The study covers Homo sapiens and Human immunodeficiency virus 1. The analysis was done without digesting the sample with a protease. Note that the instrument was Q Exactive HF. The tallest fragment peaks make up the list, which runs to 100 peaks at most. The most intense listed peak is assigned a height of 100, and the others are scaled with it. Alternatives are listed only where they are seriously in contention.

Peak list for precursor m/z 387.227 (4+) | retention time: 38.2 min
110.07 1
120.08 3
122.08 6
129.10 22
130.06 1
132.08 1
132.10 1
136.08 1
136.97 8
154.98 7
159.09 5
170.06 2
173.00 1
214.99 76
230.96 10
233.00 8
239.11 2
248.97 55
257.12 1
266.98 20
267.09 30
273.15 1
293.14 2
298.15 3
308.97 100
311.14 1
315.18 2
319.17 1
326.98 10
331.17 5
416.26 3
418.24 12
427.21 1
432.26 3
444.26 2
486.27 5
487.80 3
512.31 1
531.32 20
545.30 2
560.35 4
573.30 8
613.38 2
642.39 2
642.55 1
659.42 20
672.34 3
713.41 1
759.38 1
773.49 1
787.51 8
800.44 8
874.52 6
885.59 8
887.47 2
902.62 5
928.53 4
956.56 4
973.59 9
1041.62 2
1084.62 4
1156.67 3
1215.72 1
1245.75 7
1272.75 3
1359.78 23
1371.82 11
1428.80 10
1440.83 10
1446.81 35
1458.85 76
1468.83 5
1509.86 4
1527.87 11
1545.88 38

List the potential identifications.
SSRLEWKKLGRSV
Estimated probability: 0.99
Could also be: none

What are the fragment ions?
* 159.09 = imm W
* 331.17 = b3
* 416.26 = a4
* 418.24 = y4
* 444.26 = b4
* 486.27 = int(SRLE)
* 531.32 = y5
* 545.30 = a5
* 573.30 = b5
* 642.39 = y6-NH3
* 659.42 = y6
* 759.38 = b6
* 787.51 = y7
* 887.47 = b7
* 956.56 = y8-NH3
* 973.59 = y8
* 1084.62 = y9-H2O
* 1215.72 = y10
* 1371.82 = y11
* 1428.80 = b12
* 1440.83 = y12-H2O
* 1458.85 = y12
* 1545.88 = p

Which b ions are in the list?
b3, b4, b5, b6, b7 and b12.

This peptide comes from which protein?
Junctional adhesion molecule B (JAM2, P57087, Homo sapiens), residues 58 to 70.

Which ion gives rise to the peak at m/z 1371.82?
Peak at m/z 1371.82, assigned y11: the last 11 residues (RLEWKKLGRSV), charge 1+.